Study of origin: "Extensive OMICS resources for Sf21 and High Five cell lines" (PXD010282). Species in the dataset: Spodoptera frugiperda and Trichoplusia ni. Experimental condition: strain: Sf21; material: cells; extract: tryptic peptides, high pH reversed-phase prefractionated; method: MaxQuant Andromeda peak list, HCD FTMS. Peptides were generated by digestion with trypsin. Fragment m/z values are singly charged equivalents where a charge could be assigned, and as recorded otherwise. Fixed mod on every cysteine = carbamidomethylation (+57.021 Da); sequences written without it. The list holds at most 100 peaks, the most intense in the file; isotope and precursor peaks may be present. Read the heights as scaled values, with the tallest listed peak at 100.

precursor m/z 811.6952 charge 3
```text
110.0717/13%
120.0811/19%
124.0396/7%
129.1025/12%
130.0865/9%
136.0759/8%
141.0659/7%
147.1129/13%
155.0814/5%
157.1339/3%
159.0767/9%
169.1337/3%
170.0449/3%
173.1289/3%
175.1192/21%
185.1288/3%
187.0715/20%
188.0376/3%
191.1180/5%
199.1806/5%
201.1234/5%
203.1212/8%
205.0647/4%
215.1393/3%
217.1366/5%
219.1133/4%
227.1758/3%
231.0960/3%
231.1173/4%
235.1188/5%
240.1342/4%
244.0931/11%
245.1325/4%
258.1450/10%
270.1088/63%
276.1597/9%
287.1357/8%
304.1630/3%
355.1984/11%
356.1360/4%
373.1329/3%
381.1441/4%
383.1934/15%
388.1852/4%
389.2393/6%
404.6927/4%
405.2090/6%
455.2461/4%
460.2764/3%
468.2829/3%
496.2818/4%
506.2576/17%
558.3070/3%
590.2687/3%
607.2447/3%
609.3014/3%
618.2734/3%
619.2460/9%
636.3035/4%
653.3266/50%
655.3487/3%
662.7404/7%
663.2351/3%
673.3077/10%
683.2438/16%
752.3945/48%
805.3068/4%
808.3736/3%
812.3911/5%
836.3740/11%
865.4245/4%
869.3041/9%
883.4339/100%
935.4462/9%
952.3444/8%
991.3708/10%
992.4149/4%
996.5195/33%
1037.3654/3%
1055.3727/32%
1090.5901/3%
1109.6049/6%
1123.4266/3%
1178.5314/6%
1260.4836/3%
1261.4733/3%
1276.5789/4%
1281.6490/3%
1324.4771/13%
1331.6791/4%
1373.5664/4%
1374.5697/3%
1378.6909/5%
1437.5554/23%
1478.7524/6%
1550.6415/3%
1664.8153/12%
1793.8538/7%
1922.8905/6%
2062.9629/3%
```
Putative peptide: GEGEPHM[Oxidation]DGEPGDLIMVFTTER - 99%
Modified residues: oxidation on M7 | Monoisotopic mass: 2432.0624 Da | Precursor error: +0.6 ppm | Backbone bonds with an ion: 16 of 21 | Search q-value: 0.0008
Labelled peaks: y1 (175.12), y2 (304.16), y3 (405.21), y4 (506.26), y5 (653.33), y6 (752.39), y7 (883.43), y8 (996.52), y9 (1109.60), y11 (1281.65), y12 (1378.69), b2 (187.07), b3 (244.09), b4 (373.13), b6 (607.24), b8 (869.30), b10 (1055.37), b13 (1324.48), b13²⁺ (662.74), b14 (1437.56), b15 (1550.64), y2-NH3 (287.14), y3-NH3 (388.19), y5-NH3 (636.30), y7-H2O (865.42), b8-CH4SO (805.31), b10-CH4SO (991.37), b10-H2O (1037.37), b13-CH4SO (1260.48), b14-CH4SO (1373.57), a2 (159.08), internal PG (155.08), internal LI-CO (199.18), internal MV-CO (203.12), internal IM-CO (217.14), internal LI (227.18), internal TE (231.10), internal MV (231.12), internal PH (235.12), internal IM (245.13), internal PGD (270.11), internal PGDL (383.19), internal PHM[Oxidation]DGE (683.24), imm(H) (110.07), imm(F) (120.08), b14-CH4SO isotope (1374.57)